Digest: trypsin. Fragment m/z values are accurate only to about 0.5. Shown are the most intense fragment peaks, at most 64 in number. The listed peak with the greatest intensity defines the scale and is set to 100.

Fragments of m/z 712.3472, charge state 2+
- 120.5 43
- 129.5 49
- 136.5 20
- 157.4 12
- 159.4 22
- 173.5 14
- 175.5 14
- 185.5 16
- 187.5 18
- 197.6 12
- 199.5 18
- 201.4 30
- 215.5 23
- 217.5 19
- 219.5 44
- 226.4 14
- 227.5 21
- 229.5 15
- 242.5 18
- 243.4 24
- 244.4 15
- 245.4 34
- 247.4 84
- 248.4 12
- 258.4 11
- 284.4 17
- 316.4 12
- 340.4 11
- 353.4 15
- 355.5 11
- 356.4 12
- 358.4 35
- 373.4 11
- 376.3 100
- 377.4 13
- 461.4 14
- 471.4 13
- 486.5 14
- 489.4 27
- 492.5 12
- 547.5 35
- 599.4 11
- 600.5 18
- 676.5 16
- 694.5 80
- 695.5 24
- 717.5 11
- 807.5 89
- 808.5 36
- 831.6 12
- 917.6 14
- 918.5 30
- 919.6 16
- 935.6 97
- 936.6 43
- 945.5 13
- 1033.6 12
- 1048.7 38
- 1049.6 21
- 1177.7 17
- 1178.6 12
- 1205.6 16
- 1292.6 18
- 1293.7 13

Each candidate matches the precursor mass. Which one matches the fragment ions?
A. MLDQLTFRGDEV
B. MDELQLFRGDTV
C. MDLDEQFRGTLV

It is B, MDELQLFRGDTV. Ion matches (b and y): 5 for A, 13 for B and 3 for C.

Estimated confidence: near certain
Identified fragments:
120.5 F immonium
219.5 y2
247.4 b2
358.4 b3-H2O
373.4 y4-H2O
376.3 b3
377.4 b3 13C
461.4 a4
471.4 b4-H2O
489.4 b4
547.5 y5
599.4 b5-H2O
600.5 b5-NH3
676.5 y6-H2O
694.5 y6
695.5 y6 13C
807.5 y7
808.5 y7 13C
917.6 y8-H2O
918.5 y8-NH3
919.6 y8-NH3 13C
935.6 y8
936.6 y8 13C
1033.6 b8
1048.7 y9
1049.6 y9 13C
1177.7 y10
1178.6 y10 13C
1205.6 b10
1292.6 y11
1293.7 y11 13C